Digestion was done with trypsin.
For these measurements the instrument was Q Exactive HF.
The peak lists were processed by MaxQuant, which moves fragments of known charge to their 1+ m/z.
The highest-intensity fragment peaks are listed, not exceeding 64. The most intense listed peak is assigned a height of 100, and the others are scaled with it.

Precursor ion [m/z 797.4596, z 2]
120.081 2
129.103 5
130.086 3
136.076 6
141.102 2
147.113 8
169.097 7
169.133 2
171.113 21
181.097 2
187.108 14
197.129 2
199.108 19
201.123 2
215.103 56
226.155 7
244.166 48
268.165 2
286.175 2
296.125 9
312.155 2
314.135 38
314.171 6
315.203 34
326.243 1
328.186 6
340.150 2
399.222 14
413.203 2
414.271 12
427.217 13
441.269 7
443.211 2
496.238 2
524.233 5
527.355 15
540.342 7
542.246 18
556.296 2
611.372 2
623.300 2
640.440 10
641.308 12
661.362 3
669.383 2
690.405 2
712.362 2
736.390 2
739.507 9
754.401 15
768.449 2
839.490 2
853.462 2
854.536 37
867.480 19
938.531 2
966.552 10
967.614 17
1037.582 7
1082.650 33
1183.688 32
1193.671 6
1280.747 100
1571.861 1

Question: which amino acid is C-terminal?
K, that is, lysine.

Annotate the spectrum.
147.113 = y1 +K; 244.166 = y2 +P; 315.203 = y3 +A; 414.271 = y4 +V; 527.355 = y5 +L; 640.440 = y6 +I; 739.507 = y7 +V; 854.536 = y8 +D; 967.614 = y9 +I; 1082.650 = y10 +D; 1183.688 = y11 +T; 1280.747 = y12 +P; 690.405 = y13++ +V; 215.103 = b2 +VD; 314.171 = b3 +V; 129.103 = y1-H2O; 130.086 = y1-NH3; 226.155 = y2-H2O; 187.108 = a2; 286.175 = a3; 141.102 = internal AP-CO; 169.097 = internal AP; 169.133 = internal VP-CO; 171.113 = internal VA; 181.097 = internal PT-H2O; 197.129 = internal VP; 199.108 = internal PT; 268.165 = internal VAP; 296.125 = internal PTD-H2O; 312.155 = internal DVP; 314.135 = internal PTD; 326.243 = internal VIL; 328.186 = internal IDV; 413.203 = internal DVPT; 427.217 = internal PTDI; 441.269 = internal IDVI; 443.211 = internal DIDV; 542.246 = internal PTDID

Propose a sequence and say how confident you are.
VDVPTDIDVILVAPK (near certain)